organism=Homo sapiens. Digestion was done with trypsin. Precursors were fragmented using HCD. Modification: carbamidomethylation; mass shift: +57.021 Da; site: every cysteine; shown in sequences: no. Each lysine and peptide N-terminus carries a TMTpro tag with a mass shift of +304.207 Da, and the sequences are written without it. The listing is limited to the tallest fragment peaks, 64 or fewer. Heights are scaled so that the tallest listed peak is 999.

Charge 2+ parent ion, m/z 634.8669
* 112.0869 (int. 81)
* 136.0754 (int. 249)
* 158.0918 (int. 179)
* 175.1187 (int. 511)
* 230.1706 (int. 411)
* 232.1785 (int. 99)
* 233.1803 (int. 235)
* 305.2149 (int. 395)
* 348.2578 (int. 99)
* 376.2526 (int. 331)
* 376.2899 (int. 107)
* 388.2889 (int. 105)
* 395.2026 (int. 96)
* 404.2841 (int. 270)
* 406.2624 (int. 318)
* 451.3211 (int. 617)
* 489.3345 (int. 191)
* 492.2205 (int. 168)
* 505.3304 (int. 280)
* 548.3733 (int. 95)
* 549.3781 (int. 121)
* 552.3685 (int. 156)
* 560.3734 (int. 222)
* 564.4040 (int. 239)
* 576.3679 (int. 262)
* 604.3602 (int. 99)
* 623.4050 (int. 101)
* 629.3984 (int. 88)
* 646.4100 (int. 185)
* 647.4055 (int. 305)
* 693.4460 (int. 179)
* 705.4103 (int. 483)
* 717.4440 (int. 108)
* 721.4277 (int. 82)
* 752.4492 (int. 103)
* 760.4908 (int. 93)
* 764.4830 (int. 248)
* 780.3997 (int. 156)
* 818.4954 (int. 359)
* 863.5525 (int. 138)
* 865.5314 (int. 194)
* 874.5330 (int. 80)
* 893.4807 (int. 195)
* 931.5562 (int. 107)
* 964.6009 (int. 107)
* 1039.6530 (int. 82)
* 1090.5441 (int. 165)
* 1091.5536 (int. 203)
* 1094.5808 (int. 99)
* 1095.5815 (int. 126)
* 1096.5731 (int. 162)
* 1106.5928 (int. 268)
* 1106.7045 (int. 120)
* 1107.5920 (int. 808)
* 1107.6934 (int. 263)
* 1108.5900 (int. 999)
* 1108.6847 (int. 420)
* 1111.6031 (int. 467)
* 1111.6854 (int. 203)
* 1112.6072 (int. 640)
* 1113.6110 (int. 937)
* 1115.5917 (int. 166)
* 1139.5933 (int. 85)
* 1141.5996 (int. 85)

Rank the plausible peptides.
AIASLNGYR (prob. 0.99)

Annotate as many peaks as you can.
{"y1": 175.1187, "whole tag": 305.2149, "b1": 376.2526, "b4": 647.4055, "immonium Y": 136.0754, "b3": 560.3734, "y8": 893.4807, "b2": 489.3345, "y1-NH3": 158.0918, "y4-NH3": 492.2205, "y7": 780.3997, "b7": 931.5562, "a1": 348.2578, "y3": 395.2026, "b5": 760.4908, "b4-H2O": 629.3984, "immonium R-NH3": 112.0869, "b6": 874.5330}

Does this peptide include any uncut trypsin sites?
No.

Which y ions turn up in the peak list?
y1, y3, y7 and y8.

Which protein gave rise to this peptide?
ELAV-like protein 4 (ELAVL4, P26378), residues 359 to 367 (shared; other genes: 3).